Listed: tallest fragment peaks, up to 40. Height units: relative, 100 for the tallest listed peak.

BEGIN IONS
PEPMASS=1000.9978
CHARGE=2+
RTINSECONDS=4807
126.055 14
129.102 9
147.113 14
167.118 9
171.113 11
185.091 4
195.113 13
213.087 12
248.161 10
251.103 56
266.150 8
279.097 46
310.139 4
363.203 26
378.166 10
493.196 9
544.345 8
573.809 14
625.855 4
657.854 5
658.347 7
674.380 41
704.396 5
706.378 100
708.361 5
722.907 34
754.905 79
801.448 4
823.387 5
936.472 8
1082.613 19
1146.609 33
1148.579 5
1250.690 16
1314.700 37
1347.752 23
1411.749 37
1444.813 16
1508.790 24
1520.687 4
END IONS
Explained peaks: 706.378 is y13(2+), 754.905 is y14(2+), 251.103 is a2, 279.097 is b2, 674.380 is y13-CH4SO(2+), 1314.700 is y12, 1411.749 is y13, 722.907 is y14-CH4SO(2+), 1146.609 is y10, 363.203 is internal PPPA, 1347.752 is y13-CH4SO, 1082.613 is y10-CH4SO, 1444.813 is y14-CH4SO, 573.809 is y10(2+), 147.113 is y1, 195.113 is internal PP, 213.087 is internal DP, 378.166 is b3, 248.161 is y2, 493.196 is b4, 129.102 is y1-H2O, 167.118 is internal PP-CO, 266.150 is internal PPA, 936.472 is y8, 823.387 is y7, 708.361 is y6, 657.854 is y12(2+), 185.091 is internal DP-CO, 625.855 is y12-CH4SO(2+), 310.139 is internal DPP
Candidate sequences:
* DYVDPPPAPLLDM[Oxidation]AELTK, almost certain
Elemental formula: C90H141N19O30S | Calculated mass: 1999.9812 Da | Error: -0.1 ppm | Intensity explained: 87% | Backbone bonds with an ion: 11 of 17 | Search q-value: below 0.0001 | Order not fixed by the main ion series: D1-Y2, P7-A8, P9-L10, M13-L16

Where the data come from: Source species: Solanum lycopersicum. Sample details: strain: Micro-Tom; material: stamens from 10 mm floral buds. The proteins had been digested by trypsin. Instrument = Q Exactive.